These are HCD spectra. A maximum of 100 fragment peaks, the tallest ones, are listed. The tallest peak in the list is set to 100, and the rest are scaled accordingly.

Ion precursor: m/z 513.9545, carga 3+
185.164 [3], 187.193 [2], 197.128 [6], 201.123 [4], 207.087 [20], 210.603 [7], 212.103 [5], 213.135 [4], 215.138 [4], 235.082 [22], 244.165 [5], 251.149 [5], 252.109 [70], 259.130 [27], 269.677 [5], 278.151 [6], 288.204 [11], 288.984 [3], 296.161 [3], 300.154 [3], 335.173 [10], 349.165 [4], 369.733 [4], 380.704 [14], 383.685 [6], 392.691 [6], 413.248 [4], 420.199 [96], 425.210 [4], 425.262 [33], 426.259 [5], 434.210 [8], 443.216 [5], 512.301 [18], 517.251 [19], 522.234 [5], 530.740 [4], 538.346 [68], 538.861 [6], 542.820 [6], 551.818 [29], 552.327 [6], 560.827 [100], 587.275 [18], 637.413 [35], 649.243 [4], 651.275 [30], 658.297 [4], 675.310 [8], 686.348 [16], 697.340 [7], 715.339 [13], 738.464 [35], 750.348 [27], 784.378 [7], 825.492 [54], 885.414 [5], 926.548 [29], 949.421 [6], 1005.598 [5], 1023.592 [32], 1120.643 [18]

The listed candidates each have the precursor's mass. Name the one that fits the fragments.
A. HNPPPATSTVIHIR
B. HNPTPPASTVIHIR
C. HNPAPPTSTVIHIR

(C)
Matched b and y ions: 14 for A, 13 for B and 21 for C.

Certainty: confident
Explained peaks: 201.123 -> int(TV), 210.603 -> b(4)^2, 212.103 -> int(NP), 213.135 -> y(3)^2, 235.082 -> b(2)-NH3, 251.149 -> int(IH), 252.109 -> b(2), 259.130 -> b(5)^2, 269.677 -> y(4)^2, 278.151 -> int(PPT-H2O), 288.204 -> y(2), 296.161 -> int(PPT), 349.165 -> b(3), 369.733 -> y(6)^2, 392.691 -> b(8)-H2O^2, 413.248 -> y(7)^2, 420.199 -> b(4), 425.262 -> y(3), 443.216 -> b(9)-H2O^2, 512.301 -> y(9)^2, 517.251 -> b(5), 538.346 -> y(4), 551.818 -> y(10)-H2O^2, 560.827 -> y(10)^2, 637.413 -> y(5), 697.340 -> b(7)-H2O, 738.464 -> y(6), 784.378 -> b(8)-H2O, 825.492 -> y(7), 885.414 -> b(9)-H2O, 926.548 -> y(8), 1023.592 -> y(9), 1120.643 -> y(10)